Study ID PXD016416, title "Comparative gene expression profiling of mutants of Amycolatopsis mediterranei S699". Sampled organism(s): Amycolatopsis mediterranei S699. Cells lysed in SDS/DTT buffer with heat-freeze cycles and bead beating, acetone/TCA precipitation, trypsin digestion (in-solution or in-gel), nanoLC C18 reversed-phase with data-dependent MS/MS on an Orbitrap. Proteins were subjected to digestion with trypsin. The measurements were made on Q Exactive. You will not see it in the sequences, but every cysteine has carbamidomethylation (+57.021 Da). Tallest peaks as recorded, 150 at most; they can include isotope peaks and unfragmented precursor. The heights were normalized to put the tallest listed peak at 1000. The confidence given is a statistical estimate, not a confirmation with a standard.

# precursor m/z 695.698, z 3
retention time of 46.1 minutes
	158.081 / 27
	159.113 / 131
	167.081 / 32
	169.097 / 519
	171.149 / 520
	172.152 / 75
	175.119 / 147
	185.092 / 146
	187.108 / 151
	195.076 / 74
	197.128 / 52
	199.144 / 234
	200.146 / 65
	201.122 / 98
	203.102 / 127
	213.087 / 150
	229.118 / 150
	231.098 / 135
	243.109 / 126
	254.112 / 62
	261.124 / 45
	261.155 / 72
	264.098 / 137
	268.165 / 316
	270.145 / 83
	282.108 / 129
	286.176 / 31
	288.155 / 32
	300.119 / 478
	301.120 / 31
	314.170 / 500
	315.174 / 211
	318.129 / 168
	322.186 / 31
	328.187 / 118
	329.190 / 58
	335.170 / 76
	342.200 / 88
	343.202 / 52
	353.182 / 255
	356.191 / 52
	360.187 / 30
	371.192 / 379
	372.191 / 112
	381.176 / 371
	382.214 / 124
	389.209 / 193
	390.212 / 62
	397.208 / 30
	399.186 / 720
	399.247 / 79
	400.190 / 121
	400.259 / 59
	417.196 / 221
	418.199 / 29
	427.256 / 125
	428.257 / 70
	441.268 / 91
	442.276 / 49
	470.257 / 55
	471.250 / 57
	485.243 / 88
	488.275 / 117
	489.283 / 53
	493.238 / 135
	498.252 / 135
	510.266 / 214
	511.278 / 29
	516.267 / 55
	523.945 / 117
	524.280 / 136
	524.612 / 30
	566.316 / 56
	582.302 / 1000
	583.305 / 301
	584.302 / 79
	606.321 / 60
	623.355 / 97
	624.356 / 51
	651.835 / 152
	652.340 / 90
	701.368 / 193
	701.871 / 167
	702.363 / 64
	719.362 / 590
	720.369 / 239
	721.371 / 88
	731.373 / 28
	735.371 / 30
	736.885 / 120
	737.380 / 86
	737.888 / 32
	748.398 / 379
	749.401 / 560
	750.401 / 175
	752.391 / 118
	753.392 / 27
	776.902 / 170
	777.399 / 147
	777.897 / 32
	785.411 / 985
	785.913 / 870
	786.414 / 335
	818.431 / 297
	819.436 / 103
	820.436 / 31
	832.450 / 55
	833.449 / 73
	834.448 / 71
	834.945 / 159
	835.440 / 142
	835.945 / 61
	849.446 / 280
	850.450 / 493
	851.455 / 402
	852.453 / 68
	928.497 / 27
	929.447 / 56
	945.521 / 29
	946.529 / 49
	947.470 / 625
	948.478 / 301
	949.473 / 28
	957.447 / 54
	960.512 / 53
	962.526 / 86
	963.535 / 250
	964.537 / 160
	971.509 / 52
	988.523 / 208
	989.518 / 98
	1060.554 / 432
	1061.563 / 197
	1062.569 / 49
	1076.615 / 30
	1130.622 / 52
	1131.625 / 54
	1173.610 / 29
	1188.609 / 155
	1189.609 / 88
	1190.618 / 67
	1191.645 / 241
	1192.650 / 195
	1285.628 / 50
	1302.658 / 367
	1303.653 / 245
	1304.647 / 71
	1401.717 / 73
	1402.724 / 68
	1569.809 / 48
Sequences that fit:
  ETSVVPAVNQIEVHPYFR (0.99)
Bonds covered: 15 of 17; Source protein: Aldo/keto reductase (RAM_29470, A0A9R0UB07); Measured neutral mass: 2084.072 Da; Order taken from the database: E1-T2, P15-Y16
Peak labels: 175.119 (y1); 322.186 (y2); 582.302 (y4); 719.362 (y5); 360.187 (y5^2); 818.431 (y6); 947.470 (y7); 1060.554 (y8); 1188.609 (y9); 1302.658 (y10); 651.835 (y10^2); 1401.717 (y11); 701.368 (y11^2); 736.885 (y12^2); 1569.809 (y13); 785.411 (y13^2); 834.945 (y14^2); 231.098 (b2); 318.129 (b3); 417.196 (b4); 516.267 (b5); 752.391 (b14^2); 1285.628 (y10-NH3); 776.902 (y13-NH3^2); 213.087 (b2-H2O); 300.119 (b3-H2O); 399.186 (b4-H2O); 498.252 (b5-H2O); 203.102 (a2); 159.113 (int SV-CO); 169.097 (int PA); 187.108 (int SV); 197.128 (int VP); 201.122 (int EV-CO); 229.118 (int EV); 243.109 (int NQ); 261.124 (int PY); 268.165 (int VPA); 270.145 (int TSV-H2O); 286.176 (int SVV); 288.155 (int TSV); 342.200 (int IEV); 353.182 (int QIE-H2O); 356.191 (int NQI); 371.192 (int QIE); 470.257 (int QIEV); 510.266 (int PAVNQ); 623.355 (int PAVNQI); 301.120 (b3-H2O+i); 400.190 (b4-H2O+i); 418.199 (b4+i); 583.305 (y4+i); 624.356 (int PAVNQI+i); 652.340 (y10^2+i); 701.871 (y11^2+i); 720.369 (y5+i); 721.371 (y5+2i); 737.380 (y12^2+i); 737.888 (y12^2+2i); 777.399 (y13-NH3^2+i); 777.897 (y13-NH3^2+2i); 785.913 (y13^2+i); 786.414 (y13^2+2i); 819.436 (y6+i); 820.436 (y6+2i); 835.440 (y14^2+i); 835.945 (y14^2+2i); 948.478 (y7+i); 949.473 (y7+2i); 1061.563 (y8+i); 1062.569 (y8+2i); 1189.609 (y9+i); 1190.618 (y9+2i); 1303.653 (y10+i); 1304.647 (y10+2i); 1402.724 (y11+i)
Looks chimeric with: VVDLLTPYVQGGK, charge 2, m/z 694.89; its peaks: 199.144 (b2); 261.155 (y3); 314.170 (b3); 427.256 (b4); 748.398 (y7); 849.446 (y8); 962.526 (y9)